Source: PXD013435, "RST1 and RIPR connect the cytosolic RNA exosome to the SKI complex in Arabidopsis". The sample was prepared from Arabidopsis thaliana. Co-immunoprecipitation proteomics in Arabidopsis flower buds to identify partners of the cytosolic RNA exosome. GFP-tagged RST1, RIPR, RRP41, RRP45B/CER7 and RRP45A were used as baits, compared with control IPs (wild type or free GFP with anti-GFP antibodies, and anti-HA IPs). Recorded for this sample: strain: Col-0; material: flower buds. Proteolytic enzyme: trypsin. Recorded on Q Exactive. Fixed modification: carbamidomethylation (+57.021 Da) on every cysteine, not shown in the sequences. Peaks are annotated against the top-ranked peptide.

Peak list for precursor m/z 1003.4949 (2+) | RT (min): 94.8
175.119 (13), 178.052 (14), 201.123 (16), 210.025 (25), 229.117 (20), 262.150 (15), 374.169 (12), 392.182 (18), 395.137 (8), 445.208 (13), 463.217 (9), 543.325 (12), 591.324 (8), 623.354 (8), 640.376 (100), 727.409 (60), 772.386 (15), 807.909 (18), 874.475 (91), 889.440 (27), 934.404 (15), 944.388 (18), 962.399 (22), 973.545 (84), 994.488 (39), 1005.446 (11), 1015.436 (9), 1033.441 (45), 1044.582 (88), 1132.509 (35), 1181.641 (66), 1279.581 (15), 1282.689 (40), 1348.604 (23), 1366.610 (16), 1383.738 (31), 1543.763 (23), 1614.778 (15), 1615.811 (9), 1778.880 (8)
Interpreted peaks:
  175.119 y1
  262.150 y2
  543.325 y5
  640.376 y6
  727.409 y7
  874.475 y8
  973.545 y9
  1044.582 y10
  1181.641 y11
  591.324 y11++
  1282.689 y12
  1383.738 y13
  1543.763 y14
  772.386 y14++
  807.909 y15++
  889.440 y16++
  229.117 b2
  392.182 b3
  463.217 b4
  962.399 b8
  1033.441 b9
  1132.509 b10
  1279.581 b11
  1366.610 b12
  623.354 y6-NH3
  374.169 b3-H2O
  445.208 b4-H2O
  944.388 b8-H2O
  1015.436 b9-H2O
  1348.604 b12-H2O
  201.123 a2
  934.404 a8
  1005.446 a9
  994.488 p-H2O++
  395.137 internal YAC
Call: EVYACTTHAVFSPPAISR
Posterior probability: 99%
Mods: only the fixed ones | Error: +1.2 ppm | Neutral mass: 2004.975 Da | Order taken from the database: E1-V2, P14-I16